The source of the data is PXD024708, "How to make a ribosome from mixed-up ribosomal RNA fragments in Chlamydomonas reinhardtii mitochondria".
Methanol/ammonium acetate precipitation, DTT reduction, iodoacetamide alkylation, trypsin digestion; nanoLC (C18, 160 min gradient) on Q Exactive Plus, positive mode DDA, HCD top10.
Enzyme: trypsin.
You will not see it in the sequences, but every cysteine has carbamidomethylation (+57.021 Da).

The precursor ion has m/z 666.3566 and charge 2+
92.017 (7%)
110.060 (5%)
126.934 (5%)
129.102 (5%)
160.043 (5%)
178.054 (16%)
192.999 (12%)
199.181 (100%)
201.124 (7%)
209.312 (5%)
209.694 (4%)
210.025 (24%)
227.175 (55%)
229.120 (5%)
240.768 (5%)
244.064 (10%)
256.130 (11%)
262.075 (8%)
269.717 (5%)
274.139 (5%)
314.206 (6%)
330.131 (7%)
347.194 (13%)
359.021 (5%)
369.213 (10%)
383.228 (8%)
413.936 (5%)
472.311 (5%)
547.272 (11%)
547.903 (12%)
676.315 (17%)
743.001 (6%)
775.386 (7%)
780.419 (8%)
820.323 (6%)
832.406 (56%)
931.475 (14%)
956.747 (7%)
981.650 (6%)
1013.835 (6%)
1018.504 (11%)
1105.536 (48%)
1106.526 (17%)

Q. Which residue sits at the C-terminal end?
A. Lysine (K)

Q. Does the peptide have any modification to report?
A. The answer is no.

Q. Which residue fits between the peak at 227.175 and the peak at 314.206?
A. Delta = 87.031; match: serine (S) (residue mass 87.032).

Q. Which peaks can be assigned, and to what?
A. 129.102 -> y1-H2O+, 199.181 -> a2+, 201.124 -> int(LS), 227.175 -> b2+, 229.120 -> int(VE), 256.130 -> int(SSV-H2O), 274.139 -> int(SSV), 314.206 -> b3+, 330.131 -> int(EAE), 347.194 -> y3+, 383.228 -> b4-H2O+, 547.272 -> y5+, 676.315 -> y6+, 775.386 -> y7+, 832.406 -> y8+, 931.475 -> y9+, 1018.504 -> y10+, 1105.536 -> y11+

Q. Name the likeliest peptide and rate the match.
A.
1) ILSSVGVEAEAEK, probability 99%

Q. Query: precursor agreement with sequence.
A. Theoretical m/z = 666.3563, thus error = +0.5 ppm.

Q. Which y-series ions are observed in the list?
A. y3, y5, y6, y7, y8, y9, y10 and y11.